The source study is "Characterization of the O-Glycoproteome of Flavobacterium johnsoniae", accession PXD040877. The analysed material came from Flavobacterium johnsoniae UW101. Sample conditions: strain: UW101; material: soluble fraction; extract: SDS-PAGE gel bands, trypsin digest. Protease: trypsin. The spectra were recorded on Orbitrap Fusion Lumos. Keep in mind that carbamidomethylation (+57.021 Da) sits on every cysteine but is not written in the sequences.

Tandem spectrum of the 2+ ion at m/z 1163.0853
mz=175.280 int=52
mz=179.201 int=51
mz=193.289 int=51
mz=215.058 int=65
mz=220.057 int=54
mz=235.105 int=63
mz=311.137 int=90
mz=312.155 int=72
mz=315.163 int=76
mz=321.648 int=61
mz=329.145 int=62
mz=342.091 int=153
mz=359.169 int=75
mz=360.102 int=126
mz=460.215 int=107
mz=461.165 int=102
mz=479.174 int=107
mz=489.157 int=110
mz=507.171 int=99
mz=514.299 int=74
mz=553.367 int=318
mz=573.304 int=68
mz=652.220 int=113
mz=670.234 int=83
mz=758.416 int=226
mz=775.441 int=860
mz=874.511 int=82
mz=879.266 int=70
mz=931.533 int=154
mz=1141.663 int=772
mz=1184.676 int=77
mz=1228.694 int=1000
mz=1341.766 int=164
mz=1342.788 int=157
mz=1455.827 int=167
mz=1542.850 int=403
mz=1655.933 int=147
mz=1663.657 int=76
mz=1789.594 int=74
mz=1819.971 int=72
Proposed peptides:
  EDDFYLSNISPLGVPFNTLR(me2) 85%
  something else 15%
Mods: dimethylation on R20 | Calculated mass: 2324.1689 Da | Mass error: -5.5 ppm | Share of listed intensity explained: 78% | Bonds covered: 11 of 19 | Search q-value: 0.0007 | Source protein: Uncharacterized protein (Fjoh_0504, A5FMM2) | Residues: 361-380
Assignments:
mz=175.280 int=52 (n/a)
mz=179.201 int=51 (n/a)
mz=193.289 int=51 (n/a)
mz=215.058 int=65 (n/a)
mz=220.057 int=54 (n/a)
mz=235.105 int=63 (n/a)
mz=311.137 int=90 (internal-FY)
mz=312.155 int=72 (n/a)
mz=315.163 int=76 (internal-LSN)
mz=321.648 int=61 (n/a)
mz=329.145 int=62 (n/a)
mz=342.091 int=153 (b3-H2O)
mz=359.169 int=75 (internal-PFN)
mz=360.102 int=126 (b3)
mz=460.215 int=107 (internal-PFNT)
mz=461.165 int=102 (n/a)
mz=479.174 int=107 (a4)
mz=489.157 int=110 (b4-H2O)
mz=507.171 int=99 (b4)
mz=514.299 int=74 (y4-NH3)
mz=553.367 int=318 (n/a)
mz=573.304 int=68 (internal-PFNTL)
mz=652.220 int=113 (b5-H2O)
mz=670.234 int=83 (b5)
mz=758.416 int=226 (y6-NH3)
mz=775.441 int=860 (y6)
mz=874.511 int=82 (y7)
mz=879.266 int=70 (n/a)
mz=931.533 int=154 (y8)
mz=1141.663 int=772 (y10)
mz=1184.676 int=77 (n/a)
mz=1228.694 int=1000 (y11)
mz=1341.766 int=164 (y12)
mz=1342.788 int=157 (n/a)
mz=1455.827 int=167 (y13)
mz=1542.850 int=403 (y14)
mz=1655.933 int=147 (y15)
mz=1663.657 int=76 (n/a)
mz=1789.594 int=74 (n/a)
mz=1819.971 int=72 (n/a)